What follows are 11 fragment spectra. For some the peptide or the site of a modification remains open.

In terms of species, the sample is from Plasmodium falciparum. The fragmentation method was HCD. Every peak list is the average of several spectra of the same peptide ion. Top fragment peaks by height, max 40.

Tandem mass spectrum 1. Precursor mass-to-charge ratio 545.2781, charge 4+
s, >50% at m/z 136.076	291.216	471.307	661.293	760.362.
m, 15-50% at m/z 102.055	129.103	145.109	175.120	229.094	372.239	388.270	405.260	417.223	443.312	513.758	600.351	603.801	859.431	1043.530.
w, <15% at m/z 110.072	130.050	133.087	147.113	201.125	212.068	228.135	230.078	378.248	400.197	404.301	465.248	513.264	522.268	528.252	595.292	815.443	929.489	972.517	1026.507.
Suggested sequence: (itraq4)-LNVETNNNYIVVDENQR [99%]
Fragment ions: 102.055 imm. E, 136.076 imm. Y, 145.109 whole tag, 175.120 y1+, 229.094 internal NN, 372.239 b2+, 400.197 y3-NH3+, 417.223 y3+, 443.312 a3+, 471.307 b3+, 528.252 y4-H2O+, 600.351 b4+, 661.293 y5+, 760.362 y6+, 815.443 b6+, 859.431 y7+, 929.489 b7+, 972.517 y8+, 1026.507 b8-NH3+, 1043.530 b8+

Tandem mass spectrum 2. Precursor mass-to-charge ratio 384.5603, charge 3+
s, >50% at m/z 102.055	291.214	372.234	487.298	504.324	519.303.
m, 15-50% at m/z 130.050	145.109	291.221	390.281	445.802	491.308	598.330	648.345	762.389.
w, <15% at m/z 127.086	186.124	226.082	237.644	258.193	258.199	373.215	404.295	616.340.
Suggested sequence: (itraq4)-INFENVK(itraq4) [99%]
Fragment ions: 102.055 imm. E, 145.109 whole tag, 258.193 b1+, 291.214 y1+, 372.234 b2+, 390.281 y2+, 487.298 y3-NH3+, 491.308 a3+, 504.324 y3+, 519.303 b3+, 616.340 y4-NH3+, 648.345 b4+, 762.389 b5+

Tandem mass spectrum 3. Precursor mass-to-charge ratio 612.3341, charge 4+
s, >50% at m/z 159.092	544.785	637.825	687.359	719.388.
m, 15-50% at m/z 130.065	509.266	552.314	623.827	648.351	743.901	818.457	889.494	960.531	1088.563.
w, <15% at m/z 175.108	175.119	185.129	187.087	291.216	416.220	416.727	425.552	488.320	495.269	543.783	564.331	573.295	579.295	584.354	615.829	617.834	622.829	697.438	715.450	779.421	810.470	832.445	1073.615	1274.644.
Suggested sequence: (itraq4)-GRPVYDGQAWVLAAVAC(cam)TVLR [99%]
Fragment ions: 159.092 imm. W, 175.119 y1+, 185.129 internal LA, 416.727 b6++, 488.320 y4+, 509.266 b8++, 544.785 b9++, 637.825 b10++, 648.351 y5+, 687.359 b11++, 719.388 y6+, 743.901 b12++, 779.421 b13++, 818.457 y7+, 832.445 b6+, 960.531 y9+, 1073.615 y10+, 1088.563 b9+, 1274.644 b10+

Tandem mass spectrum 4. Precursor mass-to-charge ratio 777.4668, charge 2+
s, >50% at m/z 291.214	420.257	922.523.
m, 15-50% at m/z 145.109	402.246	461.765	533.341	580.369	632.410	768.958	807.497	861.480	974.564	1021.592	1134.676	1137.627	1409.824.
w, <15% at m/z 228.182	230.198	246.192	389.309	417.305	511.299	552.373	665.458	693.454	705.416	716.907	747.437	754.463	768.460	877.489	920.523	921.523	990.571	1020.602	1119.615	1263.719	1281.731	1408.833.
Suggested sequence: (itraq4)-K(itraq4)YLNDVIEK(itraq4) [99%]
Fragment ions: 145.109 whole tag, 291.214 y1+, 389.309 a1+, 402.246 y2-H2O+, 417.305 b1+, 420.257 y2+, 461.765 b5++, 511.299 b6++, 533.341 y3+, 552.373 a2+, 580.369 b2+, 632.410 y4+, 665.458 a3+, 693.454 b3+, 747.437 y5+, 768.460 p-H2O++, 768.958 p-NH3++, 807.497 b4+, 861.480 y6+, 922.523 b5+, 974.564 y7+, 1021.592 b6+, 1119.615 y8-H2O+, 1134.676 b7+, 1137.627 y8+, 1263.719 b8+

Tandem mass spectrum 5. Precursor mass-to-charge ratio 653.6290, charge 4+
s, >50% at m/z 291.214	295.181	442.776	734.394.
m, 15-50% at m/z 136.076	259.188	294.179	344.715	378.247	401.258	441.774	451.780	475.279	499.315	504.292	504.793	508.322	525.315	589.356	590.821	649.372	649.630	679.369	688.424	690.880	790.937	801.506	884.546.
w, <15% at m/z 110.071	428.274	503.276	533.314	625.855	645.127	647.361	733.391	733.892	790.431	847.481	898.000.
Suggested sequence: (itraq4)-K(itraq4)GDVLTLLSSINK(itraq4)DW(ox)W(ox)K(itraq4) [90%]
Fragment ions: 291.214 y1+, 295.181 b3++, 344.715 b4++, 401.258 b5++, 442.776 b6-H2O++, 451.780 b6++, 475.279 y2-H2O+, 499.315 b7-H2O++, 508.322 b7++, 589.356 b3+, 649.372 p-NH3++++, 649.630 p-NH3++++ 13C, 688.424 b4+, 733.391 y9-H2O++, 733.892 y9-H2O++ 13C, 801.506 b5+, 884.546 b6-H2O+

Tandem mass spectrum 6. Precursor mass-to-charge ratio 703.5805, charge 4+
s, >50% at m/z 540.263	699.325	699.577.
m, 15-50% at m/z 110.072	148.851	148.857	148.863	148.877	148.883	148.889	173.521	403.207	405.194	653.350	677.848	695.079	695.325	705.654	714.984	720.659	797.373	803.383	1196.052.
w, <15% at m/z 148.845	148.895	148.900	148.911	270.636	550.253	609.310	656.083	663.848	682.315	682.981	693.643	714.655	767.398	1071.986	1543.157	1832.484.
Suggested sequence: (itraq4)-MEPNTNNK(itraq4)HNTNSC(cam)NNIHNNR [90%]
Fragment ions: 110.072 imm. H, 270.636 y4++, 403.207 y3+, 405.194 b2+, 540.263 y4+, 609.310 b8++, 653.350 y5+, 677.848 b9++, 682.315 b15+++, 699.325 p-NH3++++, 699.577 p-NH3++++ 13C, 767.398 y6+, 1196.052 b18-H2O++

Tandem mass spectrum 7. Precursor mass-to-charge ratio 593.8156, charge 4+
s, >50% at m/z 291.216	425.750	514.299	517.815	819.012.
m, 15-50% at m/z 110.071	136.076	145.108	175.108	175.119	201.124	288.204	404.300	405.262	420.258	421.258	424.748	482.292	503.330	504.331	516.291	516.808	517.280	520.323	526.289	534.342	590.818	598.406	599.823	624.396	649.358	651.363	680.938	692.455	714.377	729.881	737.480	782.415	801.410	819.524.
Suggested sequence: (itraq4)-LFVPEPHSFPYISAEPELR [99%]
Fragment ions: 110.071 imm. H, 136.076 imm. Y, 145.108 whole tag, 175.119 y1+, 288.204 y2+, 405.262 b2+, 504.331 b3+, 514.299 y4+, 517.280 b8-H2O++, 526.289 b8++, 590.818 b9-H2O++, 599.823 b9++, 714.377 y6+, 729.881 b11++, 801.410 y7+

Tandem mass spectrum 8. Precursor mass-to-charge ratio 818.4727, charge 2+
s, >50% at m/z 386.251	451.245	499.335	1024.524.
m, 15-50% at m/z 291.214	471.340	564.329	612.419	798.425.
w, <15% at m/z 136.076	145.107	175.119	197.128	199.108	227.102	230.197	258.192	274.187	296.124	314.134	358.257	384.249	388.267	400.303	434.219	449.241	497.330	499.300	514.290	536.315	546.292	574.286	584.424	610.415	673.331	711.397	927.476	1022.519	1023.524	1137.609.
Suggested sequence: (itraq4)-LQLLPESFIC(cam)K(itraq4) [99%]
Fragment ions: 145.107 whole tag, 199.108 internal PE-CO, 227.102 internal PE, 230.197 a1+, 258.192 b1+, 274.187 y1-NH3+, 291.214 y1+, 296.124 internal PES-H2O, 314.134 internal PES, 358.257 a2+, 386.251 b2+, 434.219 y2-NH3+, 451.245 y2+, 471.340 a3+, 499.335 b3+, 564.329 y3+, 574.286 internal PESFI, 584.424 a4+, 612.419 b4+, 711.397 y4+, 798.425 y5+, 927.476 y6+, 1024.524 y7+, 1137.609 y8+

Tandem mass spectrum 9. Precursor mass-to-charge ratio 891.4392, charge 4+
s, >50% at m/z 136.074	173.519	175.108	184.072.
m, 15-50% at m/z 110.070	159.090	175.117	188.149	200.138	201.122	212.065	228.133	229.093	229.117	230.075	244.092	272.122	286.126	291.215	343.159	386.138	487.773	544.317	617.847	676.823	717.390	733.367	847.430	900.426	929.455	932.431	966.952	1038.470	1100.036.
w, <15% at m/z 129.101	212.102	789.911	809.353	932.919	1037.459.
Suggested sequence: (itraq4)-K(itraq4)EELGELFAQVPSM(ox)GEEGGDADLS(ph)IEK(itraq4)R [55%]
Fragment ions: 175.117 y1+, 487.773 b6++, 544.317 b7++, 617.847 b8++, 717.390 b10++, 966.952 y17-H3PO4++

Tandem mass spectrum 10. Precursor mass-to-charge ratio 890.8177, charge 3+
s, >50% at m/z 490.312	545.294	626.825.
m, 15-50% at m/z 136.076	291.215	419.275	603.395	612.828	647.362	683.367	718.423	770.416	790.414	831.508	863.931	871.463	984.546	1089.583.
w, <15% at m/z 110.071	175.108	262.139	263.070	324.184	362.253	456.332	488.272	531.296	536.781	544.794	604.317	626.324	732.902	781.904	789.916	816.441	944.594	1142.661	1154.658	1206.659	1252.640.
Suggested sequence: (itraq4)-K(itraq4)DDLTNNYLVDM(ox)ILDIAGAK(itraq4) [99%]
Fragment ions: 136.076 imm. Y, 263.070 internal DM(ox), 291.215 y1+, 324.184 b3++, 362.253 y2+, 419.275 y3+, 488.272 b6++, 490.312 y4+, 536.781 b7-NH3++, 545.294 b7++, 603.395 y5+, 626.825 b8++, 647.362 b3+, 683.367 b9++, 718.423 y6+, 732.902 b10++, 781.904 b11-NH3++, 790.414 b11++, 831.508 y7+, 863.931 b12++, 944.594 y8+, 1089.583 b7+, 1142.661 y10-CH4SO+, 1206.659 y10+, 1252.640 b8+

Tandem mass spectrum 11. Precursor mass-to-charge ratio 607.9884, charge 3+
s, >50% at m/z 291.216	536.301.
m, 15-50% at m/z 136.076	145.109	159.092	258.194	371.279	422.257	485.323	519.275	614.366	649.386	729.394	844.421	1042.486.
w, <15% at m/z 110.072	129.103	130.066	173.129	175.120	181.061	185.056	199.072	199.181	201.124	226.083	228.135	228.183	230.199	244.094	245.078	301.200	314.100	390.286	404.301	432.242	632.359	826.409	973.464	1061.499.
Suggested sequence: (itraq4)-IINEDDESLLNMK(itraq4) [99%]
Fragment ions: 145.109 whole tag, 173.129 internal SL-CO, 201.124 internal SL, 226.083 internal NE-H2O, 228.135 internal IN, 230.199 a1+, 244.094 internal NE, 245.078 internal ED, 258.194 b1+, 291.216 y1+, 371.279 b2+, 422.257 y2+, 485.323 b3+, 519.275 y3-NH3+, 536.301 y3+, 614.366 b4+, 632.359 y4-NH3+, 649.386 y4+, 729.394 b5+, 826.409 b6-H2O+, 844.421 b6+, 973.464 b7+, 1042.486 b8-H2O+